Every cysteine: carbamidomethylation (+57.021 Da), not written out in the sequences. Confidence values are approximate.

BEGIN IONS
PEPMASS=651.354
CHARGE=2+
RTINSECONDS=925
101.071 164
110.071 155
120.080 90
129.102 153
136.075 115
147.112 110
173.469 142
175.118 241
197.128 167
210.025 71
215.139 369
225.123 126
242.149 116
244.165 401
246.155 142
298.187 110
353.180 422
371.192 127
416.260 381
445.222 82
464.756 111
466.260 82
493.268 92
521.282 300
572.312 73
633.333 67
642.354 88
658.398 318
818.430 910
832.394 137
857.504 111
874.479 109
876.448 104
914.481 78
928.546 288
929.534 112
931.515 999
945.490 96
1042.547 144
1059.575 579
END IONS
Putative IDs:
- ELQLCK(gg)GLAR: firm
Molecular formula: C54H96N18O17S | Monoisotopic mass: 1300.6922 Da | Backbone bonds with an ion: 7 of 9 | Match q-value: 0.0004 | Measured neutral mass: 1300.693 Da | Stretches of unproven order: E1-L2, G7-L8
Peak assignments:
mz,ion
931.515,y7
818.430,y6
1059.575,y8
353.180,b3-H2O
416.260,y4
215.139,a2
658.398,y5
175.118,y1
101.071,imm(Q)
1042.547,y8-NH3
246.155,y2
371.192,b3
225.123,b2-H2O
242.149,int LQ
642.354,parent-H2O^2
466.260,y7^2
914.481,y7-NH3

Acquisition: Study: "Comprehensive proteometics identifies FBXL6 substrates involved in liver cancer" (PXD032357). Species: Mus musculus. Conditions of this sample: material: liver tissue; health: normal tissue. Protein cleavage by trypsin. Measured on Orbitrap Fusion (HCD).